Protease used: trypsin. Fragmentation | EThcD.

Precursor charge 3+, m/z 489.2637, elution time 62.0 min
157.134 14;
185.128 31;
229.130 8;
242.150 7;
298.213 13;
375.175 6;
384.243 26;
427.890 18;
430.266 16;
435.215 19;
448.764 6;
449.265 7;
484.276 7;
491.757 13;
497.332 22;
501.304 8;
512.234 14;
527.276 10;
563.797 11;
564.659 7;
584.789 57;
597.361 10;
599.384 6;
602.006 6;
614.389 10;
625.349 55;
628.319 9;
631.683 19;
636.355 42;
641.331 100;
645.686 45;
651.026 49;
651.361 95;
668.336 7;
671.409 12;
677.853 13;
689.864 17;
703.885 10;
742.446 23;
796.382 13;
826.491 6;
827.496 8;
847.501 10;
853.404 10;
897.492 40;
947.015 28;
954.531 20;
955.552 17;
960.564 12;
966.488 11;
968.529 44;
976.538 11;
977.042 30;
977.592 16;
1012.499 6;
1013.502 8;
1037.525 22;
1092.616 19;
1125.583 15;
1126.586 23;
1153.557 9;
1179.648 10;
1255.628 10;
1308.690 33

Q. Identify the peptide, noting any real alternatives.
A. ALIDALGANVHSER
Est. probability: 0.99

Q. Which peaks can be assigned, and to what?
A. 641.331 [y12^2+], 584.789 [y11^2+], 1308.690 [c13], 185.128 [b2], 742.446 [c8], 1037.525 [z10], 1092.616 [c11], 435.215 [y8^2+], 427.890 [y12^3+], 955.552 [c10], 689.864 [z13^2+], 430.266 [c4], 512.234 [z4], 157.134 [a2], 298.213 [b3], 796.382 [z7], 491.757 [y9^2+], 671.409 [c7], 966.488 [z9], 1179.648 [c12], 614.389 [c6], 853.404 [z8], 527.276 [y10^2+], 597.361 [b6], 1153.557 [z11+H], 501.304 [c5], 242.150 [ALG internal], 484.276 [b5], 375.175 [z3]